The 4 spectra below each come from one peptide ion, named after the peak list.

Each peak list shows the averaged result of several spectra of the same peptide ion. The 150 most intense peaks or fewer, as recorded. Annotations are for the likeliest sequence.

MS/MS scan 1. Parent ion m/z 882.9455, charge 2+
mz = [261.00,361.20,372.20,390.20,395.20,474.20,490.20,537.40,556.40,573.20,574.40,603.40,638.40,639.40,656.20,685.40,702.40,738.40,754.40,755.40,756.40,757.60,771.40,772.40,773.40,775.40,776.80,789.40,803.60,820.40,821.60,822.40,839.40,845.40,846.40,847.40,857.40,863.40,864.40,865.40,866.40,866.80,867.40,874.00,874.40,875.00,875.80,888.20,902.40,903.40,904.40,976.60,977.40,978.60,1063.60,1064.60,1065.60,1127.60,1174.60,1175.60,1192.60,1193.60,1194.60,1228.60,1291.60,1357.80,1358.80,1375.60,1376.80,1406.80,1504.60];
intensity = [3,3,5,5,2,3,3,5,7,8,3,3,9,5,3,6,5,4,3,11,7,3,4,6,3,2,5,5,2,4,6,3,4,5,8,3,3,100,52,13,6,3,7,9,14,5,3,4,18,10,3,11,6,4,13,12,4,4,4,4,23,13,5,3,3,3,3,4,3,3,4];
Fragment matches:
  261.00 y2
  372.20 y3-H2O
  390.20 y3
  474.20 b4
  537.40 y4
  556.40 b5-NH3
  573.20 b5
  638.40 y5
  685.40 b6-NH3
  702.40 b6
  771.40 b7-H2O
  772.40 b7-NH3
  773.40 b7-NH3 M+1
  789.40 b7
  845.40 y7-H2O
  846.40 y7-NH3
  847.40 y7-NH3 M+1
  863.40 y7
  864.40 y7 M+1
  874.00 p-H2O^2+
  902.40 b8
  903.40 b8 M+1
  976.60 y8
  977.40 y8 M+1
  1063.60 y9
  1127.60 b10
  1174.60 y10-H2O
  1175.60 y10-NH3
  1192.60 y10
  1193.60 y10 M+1
  1228.60 b11
  1291.60 y11
  1357.80 b12-H2O
  1358.80 b12-NH3
  1375.60 b12
  1504.60 b13
Possible peptides:
1) VIM(+15.99)NVESLPQTFENK: very high, 99%
Mods: oxidation on M3
Formula: C77H125N19O26S
Monoisotopic mass: 1763.8764 Da
Cleavages seen: 9 of 14

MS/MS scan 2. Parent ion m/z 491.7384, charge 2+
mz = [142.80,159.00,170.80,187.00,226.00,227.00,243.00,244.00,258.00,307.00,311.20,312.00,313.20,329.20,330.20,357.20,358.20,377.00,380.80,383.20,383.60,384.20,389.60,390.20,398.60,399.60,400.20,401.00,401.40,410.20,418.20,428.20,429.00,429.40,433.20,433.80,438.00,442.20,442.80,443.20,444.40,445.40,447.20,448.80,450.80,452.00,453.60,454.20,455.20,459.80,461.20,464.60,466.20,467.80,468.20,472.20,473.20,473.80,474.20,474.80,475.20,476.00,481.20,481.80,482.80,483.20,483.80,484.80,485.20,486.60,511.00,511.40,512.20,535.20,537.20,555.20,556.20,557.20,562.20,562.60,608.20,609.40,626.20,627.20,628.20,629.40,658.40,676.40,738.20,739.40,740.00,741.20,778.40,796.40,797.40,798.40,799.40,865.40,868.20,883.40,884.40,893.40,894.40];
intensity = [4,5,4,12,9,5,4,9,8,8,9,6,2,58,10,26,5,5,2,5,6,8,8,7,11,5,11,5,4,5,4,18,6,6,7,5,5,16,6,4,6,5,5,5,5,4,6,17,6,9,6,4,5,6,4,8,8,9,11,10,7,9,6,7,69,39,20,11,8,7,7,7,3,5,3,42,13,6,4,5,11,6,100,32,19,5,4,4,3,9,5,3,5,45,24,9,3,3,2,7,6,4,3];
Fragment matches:
  159.00 a2
  187.00 b2
  226.00 b3-H2O
  244.00 b3
  307.00 y2
  329.20 a4
  357.20 b4
  358.20 b4 M+1
  398.60 y7^2+
  400.20 a5
  410.20 b5-H2O
  428.20 b5
  442.20 y8^2+
  454.20 y3
  455.20 y3 M+1
  482.80 p-H2O^2+
  537.20 y4-H2O
  555.20 y4
  556.20 y4 M+1
  608.20 y5-H2O
  626.20 y5
  627.20 y5 M+1
  676.40 b7
  739.40 y6
  778.40 y7-H2O
  796.40 y7
  797.40 y7 M+1
  865.40 y8-H2O
  883.40 y8
Possible peptides:
1) VSGIATM(+15.99)C(+57.02)K: very high, 99%
Mods: oxidation on M7 and carbamidomethylation on C8
Formula: C39H71N11O14S2
Monoisotopic mass: 981.4623 Da
Cleavages seen: 7 of 8

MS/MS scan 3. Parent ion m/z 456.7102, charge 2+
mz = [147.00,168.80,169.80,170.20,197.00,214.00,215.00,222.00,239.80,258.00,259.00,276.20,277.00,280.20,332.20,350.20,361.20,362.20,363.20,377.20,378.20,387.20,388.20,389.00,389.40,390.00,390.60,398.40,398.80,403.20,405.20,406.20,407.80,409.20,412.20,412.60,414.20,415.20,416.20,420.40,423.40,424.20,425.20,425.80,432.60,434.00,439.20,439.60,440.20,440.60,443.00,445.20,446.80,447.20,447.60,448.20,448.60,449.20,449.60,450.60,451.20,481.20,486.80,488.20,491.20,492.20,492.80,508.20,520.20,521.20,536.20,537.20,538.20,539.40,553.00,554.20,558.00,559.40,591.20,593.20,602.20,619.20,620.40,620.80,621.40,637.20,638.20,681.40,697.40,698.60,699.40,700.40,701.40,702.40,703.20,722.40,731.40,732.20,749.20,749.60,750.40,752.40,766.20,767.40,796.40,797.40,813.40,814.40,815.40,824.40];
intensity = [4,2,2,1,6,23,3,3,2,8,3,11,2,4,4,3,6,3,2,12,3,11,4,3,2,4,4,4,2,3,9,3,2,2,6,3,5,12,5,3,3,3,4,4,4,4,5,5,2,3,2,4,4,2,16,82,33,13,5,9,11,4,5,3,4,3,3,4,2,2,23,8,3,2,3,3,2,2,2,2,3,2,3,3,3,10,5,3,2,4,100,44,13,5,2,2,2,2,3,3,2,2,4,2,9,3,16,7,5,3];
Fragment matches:
  214.00 b2
  276.20 y2
  377.20 b3
  378.20 b3 M+1
  387.20 y3-H2O
  405.20 y3
  406.20 y3 M+1
  448.20 p-H2O^2+
  448.60 p-NH3^2+
  491.20 b4-NH3
  508.20 b4
  536.20 y4
  537.20 y4 M+1
  637.20 b5
  638.20 b5 M+1
  699.40 y5
  700.40 y5 M+1
  796.40 y6-NH3
  797.40 y6-NH3 M+1
  813.40 y6
  814.40 y6 M+1
Possible peptides:
1) VNYMEEK: very high, 99%
Mods: none
Formula: C39H61N9O14S
Monoisotopic mass: 911.4059 Da
Cleavages seen: 5 of 6

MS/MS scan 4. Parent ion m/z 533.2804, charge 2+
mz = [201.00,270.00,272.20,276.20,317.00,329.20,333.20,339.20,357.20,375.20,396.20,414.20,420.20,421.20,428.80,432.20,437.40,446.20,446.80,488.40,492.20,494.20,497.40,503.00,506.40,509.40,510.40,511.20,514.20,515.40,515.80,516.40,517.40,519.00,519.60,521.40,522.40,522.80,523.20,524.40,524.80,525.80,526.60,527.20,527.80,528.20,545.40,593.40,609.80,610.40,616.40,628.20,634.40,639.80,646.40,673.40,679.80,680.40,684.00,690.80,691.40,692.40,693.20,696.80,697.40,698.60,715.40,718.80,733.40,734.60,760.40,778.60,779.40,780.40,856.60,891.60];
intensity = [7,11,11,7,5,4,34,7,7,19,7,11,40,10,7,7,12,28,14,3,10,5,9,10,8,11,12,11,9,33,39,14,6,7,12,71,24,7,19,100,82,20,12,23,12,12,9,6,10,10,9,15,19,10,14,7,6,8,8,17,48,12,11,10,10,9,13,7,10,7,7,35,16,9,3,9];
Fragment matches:
  276.20 y2
  333.20 y3
  357.20 b4-H2O
  375.20 b4
  414.20 b5-H2O
  420.20 y4
  421.20 y4 M+1
  432.20 b5
  521.40 y5
  522.40 y5 M+1
  524.40 p-H2O^2+
  545.40 b6
  616.40 y6-H2O
  634.40 y6
  646.40 b7
  673.40 y7-H2O
  691.40 y7
  692.40 y7 M+1
  715.40 b8-H2O
  733.40 b8
  760.40 y8-H2O
  778.60 y8
  779.40 y8 M+1
  891.60 y9
Possible peptides:
1) SSLSGLTSGTR: very high, 99%
Mods: none
Formula: C42H76N14O18
Monoisotopic mass: 1064.5462 Da
Cleavages seen: 8 of 10

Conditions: The analysed material came from Danio rerio. Fragmentation was done with CID. The fragment scans are low resolution (about ±0.5 m/z).